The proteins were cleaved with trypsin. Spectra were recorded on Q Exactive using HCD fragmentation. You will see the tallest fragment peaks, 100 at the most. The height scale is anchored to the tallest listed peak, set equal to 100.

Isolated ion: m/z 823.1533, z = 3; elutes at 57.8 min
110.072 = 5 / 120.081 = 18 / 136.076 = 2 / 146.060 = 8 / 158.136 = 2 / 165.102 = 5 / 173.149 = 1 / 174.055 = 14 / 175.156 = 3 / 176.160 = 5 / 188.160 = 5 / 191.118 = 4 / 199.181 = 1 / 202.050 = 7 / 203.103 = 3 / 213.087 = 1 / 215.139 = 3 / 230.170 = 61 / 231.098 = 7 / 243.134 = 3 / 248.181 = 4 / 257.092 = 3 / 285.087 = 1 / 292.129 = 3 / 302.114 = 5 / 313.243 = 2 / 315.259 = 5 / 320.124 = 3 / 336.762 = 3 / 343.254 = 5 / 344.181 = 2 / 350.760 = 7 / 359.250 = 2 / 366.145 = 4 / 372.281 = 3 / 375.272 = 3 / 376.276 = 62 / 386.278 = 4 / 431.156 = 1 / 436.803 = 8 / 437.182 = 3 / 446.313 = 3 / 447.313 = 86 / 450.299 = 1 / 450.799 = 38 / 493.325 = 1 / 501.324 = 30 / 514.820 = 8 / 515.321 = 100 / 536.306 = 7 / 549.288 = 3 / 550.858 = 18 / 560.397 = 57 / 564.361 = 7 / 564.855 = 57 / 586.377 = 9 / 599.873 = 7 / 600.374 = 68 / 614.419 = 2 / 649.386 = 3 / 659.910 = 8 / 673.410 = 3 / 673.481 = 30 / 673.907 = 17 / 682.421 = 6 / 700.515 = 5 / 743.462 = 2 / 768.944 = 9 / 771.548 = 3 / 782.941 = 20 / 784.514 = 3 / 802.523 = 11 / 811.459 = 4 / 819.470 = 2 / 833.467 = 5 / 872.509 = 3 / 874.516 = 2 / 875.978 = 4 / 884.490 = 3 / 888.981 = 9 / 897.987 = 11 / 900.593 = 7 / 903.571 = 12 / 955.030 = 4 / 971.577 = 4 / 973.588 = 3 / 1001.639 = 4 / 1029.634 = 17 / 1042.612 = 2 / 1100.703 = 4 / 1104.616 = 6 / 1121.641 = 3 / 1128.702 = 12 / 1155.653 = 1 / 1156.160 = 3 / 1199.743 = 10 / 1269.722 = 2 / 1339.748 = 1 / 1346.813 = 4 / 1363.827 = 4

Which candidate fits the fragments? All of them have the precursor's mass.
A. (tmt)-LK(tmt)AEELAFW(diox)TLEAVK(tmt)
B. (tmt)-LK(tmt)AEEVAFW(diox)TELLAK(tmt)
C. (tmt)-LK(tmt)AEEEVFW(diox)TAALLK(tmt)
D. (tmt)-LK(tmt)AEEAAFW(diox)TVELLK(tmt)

(tmt)-LK(tmt)AEEVAFW(diox)TELLAK(tmt), listed as B. Totals of matched b and y ions: 10 for A, 26 for B, 12 for C and 10 for D.

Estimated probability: 0.90
Assignments:
120.08  imm. F
203.10  int. TE-CO
213.09  int. TE-H2O
215.14  int. EL-CO
230.17  cleaved tag
231.10  int. TE
243.13  int. EL
292.13  int. W(diox)T-CO
302.11  int. W(diox)T-H2O
315.26  a1
320.12  int. W(diox)T
343.25  b1
344.18  int. TEL
350.76  b2++
359.25  y1-NH3
366.15  int. FW(diox)
376.28  y1
386.28  b3++
437.18  int. AFW(diox)
447.31  y2
450.80  b4++
515.32  b5++
560.40  y3
564.86  b6++
600.37  b7++
673.48  y4
673.91  b8++
700.52  b2
771.55  b3
782.94  b9++
784.51  y5-H2O
802.52  y5
833.47  b10++
888.98  b11-H2O++
897.99  b11++
900.59  b4
903.57  y6
1001.64  a5
1029.63  b5
1100.70  a6
1104.62  y7-NH3
1121.64  y7
1128.70  b6
1199.74  b7
1339.75  y9
1346.81  b8